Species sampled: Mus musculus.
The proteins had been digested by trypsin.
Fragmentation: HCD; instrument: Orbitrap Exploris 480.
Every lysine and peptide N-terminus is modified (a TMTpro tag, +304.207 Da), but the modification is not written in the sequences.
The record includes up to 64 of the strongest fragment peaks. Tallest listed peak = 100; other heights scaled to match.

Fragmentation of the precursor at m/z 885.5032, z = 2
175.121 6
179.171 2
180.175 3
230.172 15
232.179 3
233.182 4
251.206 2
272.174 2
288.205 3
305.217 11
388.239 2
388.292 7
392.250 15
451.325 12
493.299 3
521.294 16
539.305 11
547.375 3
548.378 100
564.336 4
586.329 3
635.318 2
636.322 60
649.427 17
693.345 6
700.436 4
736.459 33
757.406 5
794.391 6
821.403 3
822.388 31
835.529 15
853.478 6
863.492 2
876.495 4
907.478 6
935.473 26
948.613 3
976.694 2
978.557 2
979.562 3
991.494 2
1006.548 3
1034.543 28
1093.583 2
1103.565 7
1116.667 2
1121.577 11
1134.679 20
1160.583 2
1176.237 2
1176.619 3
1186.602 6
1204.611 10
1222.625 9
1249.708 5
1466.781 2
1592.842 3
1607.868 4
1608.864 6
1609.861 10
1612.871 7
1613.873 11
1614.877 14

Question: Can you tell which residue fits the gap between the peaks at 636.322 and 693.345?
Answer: The residue mass of glycine (G) is 57.021, which matches the gap of 57.023.

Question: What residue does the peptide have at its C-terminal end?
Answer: K = lysine.

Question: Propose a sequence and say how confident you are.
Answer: {"SEDGEIVSTPK": "99%"}

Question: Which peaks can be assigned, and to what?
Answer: tag ion = 305.22; b(1) = 392.25; y(1) = 451.33; a(2) = 493.30; b(2) = 521.29; y(2) = 548.38; b(3) = 636.32; y(3) = 649.43; b(4) = 693.35; y(4) = 736.46; a(5) = 794.39; b(5) = 822.39; y(5) = 835.53; prec-H2O²⁺ = 876.50; a(6) = 907.48; b(6) = 935.47; y(6) = 948.61; a(7) = 1006.55; b(7) = 1034.54; a(8) = 1093.58; b(8)-H2O = 1103.57; y(8)-H2O = 1116.67; b(8) = 1121.58; y(8) = 1134.68; b(9)-H2O = 1204.61; b(9) = 1222.63; y(9) = 1249.71

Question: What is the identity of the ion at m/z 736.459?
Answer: That's y(4) at m/z 736.459, in other words the last 4 residues (STPK), charge 1+.

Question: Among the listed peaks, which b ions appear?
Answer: b1, b2, b3, b4, b5, b6, b7, b8 and b9.